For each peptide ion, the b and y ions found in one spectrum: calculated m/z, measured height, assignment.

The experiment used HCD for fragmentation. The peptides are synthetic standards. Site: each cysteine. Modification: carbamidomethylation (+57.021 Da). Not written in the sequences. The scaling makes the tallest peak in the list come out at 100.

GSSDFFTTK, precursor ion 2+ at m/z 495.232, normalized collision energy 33
145.061 (61) (b_2+)
147.113 (40) (y_1+)
248.160 (66) (y_2+)
322.176 (7) (y_5++)
347.120 (5) (b_4+)
349.208 (100) (y_3+)
423.206 (1) (y_7++)
494.188 (2) (b_5+)
496.277 (84) (y_4+)
643.345 (93) (y_5+)
758.372 (57) (y_6+)
845.404 (68) (y_7+)

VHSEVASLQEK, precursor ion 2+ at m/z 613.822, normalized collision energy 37
147.113 (20) (y_1+)
237.135 (100) (b_2+)
276.155 (17) (y_2+)
324.167 (15) (b_3+)
404.214 (19) (y_3+)
453.209 (8) (b_4+)
517.298 (11) (y_4+)
552.278 (8) (b_5+)
564.288 (21) (y_10++)
604.330 (18) (y_5+)
675.367 (15) (y_6+)
710.347 (4) (b_7+)
774.436 (10) (y_7+)
903.478 (13) (y_8+)
990.510 (44) (y_9+)

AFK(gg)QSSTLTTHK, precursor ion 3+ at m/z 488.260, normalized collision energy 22
147.113 (5) (y_1+)
193.113 (1) (y_3++)
219.113 (16) (b_2+)
243.637 (2) (y_4++)
284.172 (3) (y_2+)
295.158 (4) (b_4++)
300.179 (11) (y_5++)
338.674 (4) (b_5++)
350.703 (14) (y_6++)
382.190 (4) (b_6++)
385.219 (11) (y_3+)
394.219 (8) (y_7++)
432.714 (3) (b_7++)
437.735 (10) (y_8++)
461.251 (14) (b_3+)
486.267 (52) (y_4+)
489.256 (4) (b_8++)
501.764 (15) (y_9++)
539.780 (3) (b_9++)
589.309 (6) (b_4+)
590.304 (2) (b_10++)
599.351 (34) (y_5+)
622.833 (100) (y_10++)
658.833 (6) (b_11++)
676.341 (6) (b_5+)
696.367 (17) (y_11++)
700.399 (33) (y_6+)
763.373 (5) (b_6+)
787.431 (11) (y_7+)
864.421 (10) (b_7+)
874.463 (7) (y_8+)
1002.521 (1) (y_9+)

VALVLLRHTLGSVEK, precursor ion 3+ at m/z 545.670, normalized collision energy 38
147.113 (75) (y_1+)
171.113 (100) (b_2+)
276.155 (44) (y_2+)
284.197 (51) (b_3+)
375.224 (14) (y_3+)
383.265 (10) (b_4+)
462.256 (11) (y_4+)
502.324 (12) (b_9++)
519.277 (30) (y_5+)
570.330 (21) (y_10++)
626.872 (58) (y_11++)
632.361 (14) (y_6+)
676.406 (44) (y_12++)
732.948 (37) (y_13++)
768.467 (30) (y_14++)
870.468 (11) (y_8+)
1003.641 (8) (b_9+)
1026.569 (4) (y_9+)
1139.653 (8) (y_10+)
1252.737 (10) (y_11+)

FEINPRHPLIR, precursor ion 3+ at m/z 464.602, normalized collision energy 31
175.119 (17) (y_1+)
249.674 (8) (y_4++)
277.118 (20) (b_2+)
288.203 (3) (y_2+)
390.202 (1) (b_3+)
401.287 (3) (y_3+)
444.780 (21) (y_7++)
498.340 (8) (y_4+)
501.801 (24) (y_8++)
558.343 (100) (y_9++)
622.865 (58) (y_10++)
635.399 (5) (y_5+)
757.399 (2) (b_6+)
894.458 (2) (b_7+)

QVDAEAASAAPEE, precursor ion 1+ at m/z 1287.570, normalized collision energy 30
228.134 (16) (b_2+)
343.161 (29) (b_3+)
374.156 (100) (y_3+)
414.198 (34) (b_4+)
445.193 (24) (y_4+)
543.241 (31) (b_5+)
614.278 (47) (b_6+)
685.315 (47) (b_7+)
772.347 (32) (b_8+)
843.384 (34) (b_9+)
914.421 (24) (b_10+)

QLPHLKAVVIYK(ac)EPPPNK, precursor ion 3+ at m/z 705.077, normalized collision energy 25
147.113 (15) (y_1+)
228.134 (13) (y_4++)
242.150 (17) (b_2+)
358.208 (5) (y_3+)
426.235 (7) (y_7++)
455.261 (16) (y_4+)
493.811 (15) (b_9++)
507.766 (26) (y_8++)
550.353 (17) (b_10++)
552.314 (100) (y_5+)
564.308 (15) (y_9++)
631.885 (7) (b_11++)
681.357 (27) (y_6+)
716.937 (21) (b_12++)
781.459 (30) (b_13++)
829.985 (6) (b_14++)
851.462 (32) (y_7+)
936.541 (90) (y_16++)
986.615 (18) (b_9+)
1014.525 (44) (y_8+)
1099.699 (5) (b_10+)
1127.609 (23) (y_9+)